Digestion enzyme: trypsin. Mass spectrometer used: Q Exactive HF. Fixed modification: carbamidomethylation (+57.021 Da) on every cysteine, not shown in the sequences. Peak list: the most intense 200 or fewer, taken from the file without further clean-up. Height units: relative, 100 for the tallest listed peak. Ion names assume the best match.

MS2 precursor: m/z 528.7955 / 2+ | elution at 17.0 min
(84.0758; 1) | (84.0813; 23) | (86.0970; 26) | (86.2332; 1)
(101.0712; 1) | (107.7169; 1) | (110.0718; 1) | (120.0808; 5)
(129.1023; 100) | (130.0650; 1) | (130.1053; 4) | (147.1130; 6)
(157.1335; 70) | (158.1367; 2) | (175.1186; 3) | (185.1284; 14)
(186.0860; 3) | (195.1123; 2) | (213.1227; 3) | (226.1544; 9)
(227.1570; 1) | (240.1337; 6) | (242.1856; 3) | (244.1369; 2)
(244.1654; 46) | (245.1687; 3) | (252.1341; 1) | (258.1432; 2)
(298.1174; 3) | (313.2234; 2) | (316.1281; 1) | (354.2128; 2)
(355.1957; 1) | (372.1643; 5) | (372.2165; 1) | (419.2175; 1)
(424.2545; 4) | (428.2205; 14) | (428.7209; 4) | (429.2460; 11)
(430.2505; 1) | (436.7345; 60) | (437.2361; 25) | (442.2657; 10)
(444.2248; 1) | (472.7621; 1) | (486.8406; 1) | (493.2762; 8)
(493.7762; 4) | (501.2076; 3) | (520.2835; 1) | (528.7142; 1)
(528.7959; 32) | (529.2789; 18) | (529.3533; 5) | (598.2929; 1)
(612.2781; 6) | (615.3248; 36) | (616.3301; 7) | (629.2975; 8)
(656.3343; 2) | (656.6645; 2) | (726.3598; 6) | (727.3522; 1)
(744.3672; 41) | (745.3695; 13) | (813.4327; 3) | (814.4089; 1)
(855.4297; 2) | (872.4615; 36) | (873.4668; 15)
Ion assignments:
immonium K-NH3 84.0813
immonium L/I 86.0970
immonium Q 101.0712
y1-H2O 129.1023
y1-H2O M+1 130.1053
y1 147.1130
a2 157.1335
a2 M+1 158.1367
b2 185.1284
int GQ 186.0860
b4-NH3²⁺ 213.1227
y2-H2O 226.1544
y2-H2O M+1 227.1570
int KE-H2O 240.1337
int IK 242.1856
y2 244.1654
y2 M+1 245.1687
int KE 258.1432
int EW-H2O 298.1174
b3 313.2234
int EW 316.1281
y3-H2O 354.2128
y3-NH3 355.1957
int WGQ 372.1643
b4-H2O 424.2545
y7-NH3²⁺ 428.2205
y7-NH3²⁺ M+1 428.7209
y4 429.2460
y4 M+1 430.2505
y7²⁺ 436.7345
y7²⁺ M+1 437.2361
b4 442.2657
int KEW 444.2248
y8²⁺ 493.2762
y8²⁺ M+1 493.7762
int EWGQ 501.2076
prec-NH3²⁺ 520.2835
prec²⁺ 528.7959
y5-NH3 598.2929
y5 615.3248
y5 M+1 616.3301
y6-H2O 726.3598
y6 744.3672
y6 M+1 745.3695
b7 813.4327
y7-NH3 855.4297
y7 872.4615
y7 M+1 873.4668
Candidates, best first:
- AIKEWGQPK [99%]
Calculated mass: 1055.5764 Da
Precursor mass error: +0.1 ppm
Cleavages seen: 7 of 8
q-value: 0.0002
Observed mass: 1055.576 Da
Order not shown by the fragments: G6-Q7